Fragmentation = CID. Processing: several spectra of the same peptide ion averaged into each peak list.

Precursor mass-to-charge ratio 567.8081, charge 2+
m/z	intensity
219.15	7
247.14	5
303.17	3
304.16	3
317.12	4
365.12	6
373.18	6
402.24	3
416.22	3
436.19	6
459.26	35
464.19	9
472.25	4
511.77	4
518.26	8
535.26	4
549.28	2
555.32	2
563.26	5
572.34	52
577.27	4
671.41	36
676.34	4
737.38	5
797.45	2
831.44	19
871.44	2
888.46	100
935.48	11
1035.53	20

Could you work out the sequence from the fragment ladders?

The precursor is at m/z 567.8081, its charge is 2+, and its neutral mass is 1133.602 Da.

y series, C-terminal end first, starting from the mass of water plus a proton (19.018):
y2 303.17: +284.15 = perhaps Q + R (order unknown)
y3 402.24: +99.07 = V
y4 459.26: +57.02 = G
y5 572.34: +113.08 = L/I
y6 671.41: +99.07 = V
y 831.44: +160.03 = perhaps C + G (order unknown)
y 888.46: +57.02 = G
y 1035.53: +147.07 = F
Remaining mass between the last y ion and MH+: 99.08 = V

The b series is read from the N-terminus and starts from a proton (1.007):
b2 247.14: +246.13 = perhaps F + V (order unknown)
b3 304.16: +57.02 = G
b 464.19: +160.03 = perhaps C + G (order unknown)
b 563.26: +99.07 = V
b 676.34: +113.08 = L/I

Partial sequence: VFG<gap 160.03>VLGV<gap 284.15>. Each L may be isoleucine.

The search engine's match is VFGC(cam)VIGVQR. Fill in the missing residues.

Gap 160.03 -> C(cam) (160.031)
Gap 284.15 -> QR (284.160)
The peptide's calculated mass is 1133.602 Da.

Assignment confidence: 0.99
Annotation: 219.15 (a2), 247.14 (b2), 303.17 (y2), 304.16 (b3), 317.12 (int GC(cam)V), 365.12 (int FGC(cam)), 373.18 (int C(cam)VI), 402.24 (y3), 416.22 (y7++), 436.19 (a4), 459.26 (y4), 464.19 (b4), 518.26 (y9++), 535.26 (a5), 555.32 (y5-NH3), 563.26 (b5), 572.34 (y5), 671.41 (y6), 676.34 (b6), 831.44 (y7), 871.44 (y8-NH3), 888.46 (y8), 1035.53 (y9)